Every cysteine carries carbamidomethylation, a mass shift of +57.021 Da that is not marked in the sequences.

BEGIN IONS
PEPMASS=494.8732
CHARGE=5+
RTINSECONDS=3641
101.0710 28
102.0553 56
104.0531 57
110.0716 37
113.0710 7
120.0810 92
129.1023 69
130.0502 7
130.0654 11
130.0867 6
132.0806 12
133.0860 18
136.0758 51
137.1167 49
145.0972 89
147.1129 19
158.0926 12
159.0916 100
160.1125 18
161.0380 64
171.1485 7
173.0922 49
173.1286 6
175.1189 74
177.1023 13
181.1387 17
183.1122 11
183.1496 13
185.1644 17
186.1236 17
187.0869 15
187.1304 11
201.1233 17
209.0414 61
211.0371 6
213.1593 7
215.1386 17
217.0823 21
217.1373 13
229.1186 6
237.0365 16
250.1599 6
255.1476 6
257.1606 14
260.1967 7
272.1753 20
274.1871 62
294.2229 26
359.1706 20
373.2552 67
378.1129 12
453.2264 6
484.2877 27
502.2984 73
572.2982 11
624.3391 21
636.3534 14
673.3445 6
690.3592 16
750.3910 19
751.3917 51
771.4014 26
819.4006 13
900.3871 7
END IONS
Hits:
- TAWLDGKHVVFGKVLEGMEVVR [very likely, 90%]
Modified residues: none | Theoretical neutral mass: 2469.3202 Da | Matched intensity: 53% | Protein match: Peptidyl-prolyl cis-trans isomerase B (PPIB, P23284) | Protein's organism: Homo sapiens | Observed mass: 2469.330 Da | Residues whose order the peaks leave open: T1-A2, L4-L15, G17-M18
Assigned peaks:
- 175.12: y1
- 274.19: y2
- 373.26: y3
- 187.13: y3++
- 502.30: y4
- 690.36: y6
- 819.40: y7
- 173.09: b2
- 359.17: b3
- 158.09: y1-NH3
- 257.16: y2-NH3
- 484.29: y4-H2O
- 145.10: a2
- 185.16: int. VL-CO
- 186.12: int. GK
- 201.12: int. LD-CO
- 213.16: int. VL
- 229.12: int. LD
- 102.06: immonium E
- 104.05: immonium M
- 110.07: immonium H
- 120.08: immonium F
- 159.09: immonium W

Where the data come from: The specimen is from Homo sapiens. SILAC-labelled cell lysates mixed, limited proteolysis with proteinase K followed by trypsin (double digestion) or trypsin only (single digestion); bottom-up LC-MS/MS on a Q Exactive, three technical injections per biological replicate. Digestion: trypsin. Which fragmentation method? HCD.